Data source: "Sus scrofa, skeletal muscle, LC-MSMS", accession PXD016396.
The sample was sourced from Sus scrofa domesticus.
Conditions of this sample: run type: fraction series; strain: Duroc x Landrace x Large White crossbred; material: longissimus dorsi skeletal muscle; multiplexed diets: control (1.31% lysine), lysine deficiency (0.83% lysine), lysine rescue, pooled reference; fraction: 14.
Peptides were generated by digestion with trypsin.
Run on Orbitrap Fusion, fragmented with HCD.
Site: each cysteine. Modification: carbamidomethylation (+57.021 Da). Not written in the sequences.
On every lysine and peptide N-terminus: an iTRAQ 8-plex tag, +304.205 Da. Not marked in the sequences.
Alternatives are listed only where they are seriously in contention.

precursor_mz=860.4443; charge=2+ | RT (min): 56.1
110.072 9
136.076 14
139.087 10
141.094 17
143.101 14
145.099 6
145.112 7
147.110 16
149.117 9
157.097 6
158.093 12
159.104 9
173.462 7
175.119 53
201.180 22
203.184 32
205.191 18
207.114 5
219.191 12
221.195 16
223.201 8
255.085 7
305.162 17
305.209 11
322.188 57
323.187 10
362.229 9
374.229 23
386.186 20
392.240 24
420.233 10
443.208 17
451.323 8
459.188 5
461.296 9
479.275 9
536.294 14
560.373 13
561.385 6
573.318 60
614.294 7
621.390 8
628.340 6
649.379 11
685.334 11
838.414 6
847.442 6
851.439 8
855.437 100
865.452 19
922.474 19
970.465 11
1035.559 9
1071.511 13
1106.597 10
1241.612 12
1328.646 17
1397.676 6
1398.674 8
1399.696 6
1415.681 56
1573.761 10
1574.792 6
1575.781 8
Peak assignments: {"y7": 855.437, "y2": 322.188, "y1": 175.119, "b1": 392.240, "b6": 865.452, "b7": 922.474, "y12": 1328.646, "y2-NH3": 305.162, "immonium Y": 136.076, "b3": 536.294, "y9": 1071.511, "y11": 1241.612, "y1-NH3": 158.093, "y5": 685.334, "b4": 649.379, "y8": 970.465, "b9": 1106.597, "b2": 479.275, "b8": 1035.559, "prec-H2O^2": 851.439, "a4": 621.390, "y4": 614.294, "b6-H2O": 847.442, "y7-NH3": 838.414}
Best match: SSGLTDGIAYEFR (confident, 99%)
PTMs: only the fixed ones | Formula: C69[13C]7H118N19[15N]O25 | Intensity explained: 46%